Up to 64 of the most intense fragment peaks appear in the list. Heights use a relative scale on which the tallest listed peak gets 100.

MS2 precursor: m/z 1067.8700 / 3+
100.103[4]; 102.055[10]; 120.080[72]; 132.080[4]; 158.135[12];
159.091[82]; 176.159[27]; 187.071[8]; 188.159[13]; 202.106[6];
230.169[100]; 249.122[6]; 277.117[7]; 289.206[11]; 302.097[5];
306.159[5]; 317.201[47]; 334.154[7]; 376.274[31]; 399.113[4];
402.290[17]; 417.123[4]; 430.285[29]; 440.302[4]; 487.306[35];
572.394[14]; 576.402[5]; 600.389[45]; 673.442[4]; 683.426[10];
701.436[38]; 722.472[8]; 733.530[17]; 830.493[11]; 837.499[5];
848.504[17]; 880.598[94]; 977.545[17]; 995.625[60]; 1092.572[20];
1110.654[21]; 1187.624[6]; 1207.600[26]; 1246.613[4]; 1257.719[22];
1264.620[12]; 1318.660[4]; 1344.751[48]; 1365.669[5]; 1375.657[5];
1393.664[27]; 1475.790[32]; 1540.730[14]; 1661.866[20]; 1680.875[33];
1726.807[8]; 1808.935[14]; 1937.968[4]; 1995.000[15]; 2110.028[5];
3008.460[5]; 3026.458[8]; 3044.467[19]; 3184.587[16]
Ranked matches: {"[TMT6plex]-SIGLTFEDDGEFWMSFDDFK[TMT6plex]K[TMT6plex]": "confident, 99%"}
PTMs: a TMT 6/10/11-plex tag on the N-terminus, a TMT 6/10/11-plex tag on K20 and a TMT 6/10/11-plex tag on K21; Elemental formula: C140[13C]12H220N27[15N]3O43S; Calculated mass: 3200.5985 Da; Precursor mass error: -3.2 ppm; Matched intensity: 86%; Bonds covered: 20 of 20; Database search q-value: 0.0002; From protein: Uncharacterized protein (NEMVEDRAFT_v1g243450, A7S7W7); Location: 291-311; Taxon: Nematostella vectensis; Precursor neutral mass: 3200.588 Da; Residues whose order the peaks leave open: none
Explained peaks:
100.103[4] ?; 102.055[10] imm. E; 120.080[72] imm. F; 132.080[4] ?; 158.135[12] ?;
159.091[82] imm. W; 176.159[27] ?; 187.071[8] internal GE; 188.159[13] ?; 202.106[6] ?;
230.169[100] cleaved tag; 249.122[6] internal TF; 277.117[7] internal FE; 289.206[11] a1; 302.097[5] internal DGE;
306.159[5] internal FW-CO; 317.201[47] b1; 334.154[7] internal FW; 376.274[31] y1; 399.113[4] ?;
402.290[17] a2; 417.123[4] internal EDDG; 430.285[29] b2; 440.302[4] ?; 487.306[35] b3;
572.394[14] a4; 576.402[5] ?; 600.389[45] b4; 673.442[4] a5; 683.426[10] b5-H2O;
701.436[38] b5; 722.472[8] ?; 733.530[17] y2; 830.493[11] b6-H2O; 837.499[5] ?;
848.504[17] b6; 880.598[94] y3; 977.545[17] b7; 995.625[60] y4; 1092.572[20] b8;
1110.654[21] y5; 1187.624[6] ?; 1207.600[26] b9; 1246.613[4] b10-H2O; 1257.719[22] y6;
1264.620[12] b10; 1318.660[4] ?; 1344.751[48] y7; 1365.669[5] a11; 1375.657[5] b11-H2O;
1393.664[27] b11; 1475.790[32] y8; 1540.730[14] b12; 1661.866[20] y9; 1680.875[33] ?;
1726.807[8] b13; 1808.935[14] y10; 1937.968[4] y11; 1995.000[15] y12; 2110.028[5] y13;
3008.460[5] ?; 3026.458[8] ?; 3044.467[19] ?; 3184.587[16] ?

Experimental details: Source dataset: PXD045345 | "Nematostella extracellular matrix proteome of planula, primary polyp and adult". The sample was prepared from Nematostella vectensis. Recorded for this sample: material: decellularized mesoglea (extracellular matrix). Digestion protease: trypsin. Measurements were performed with Q Exactive as the instrument.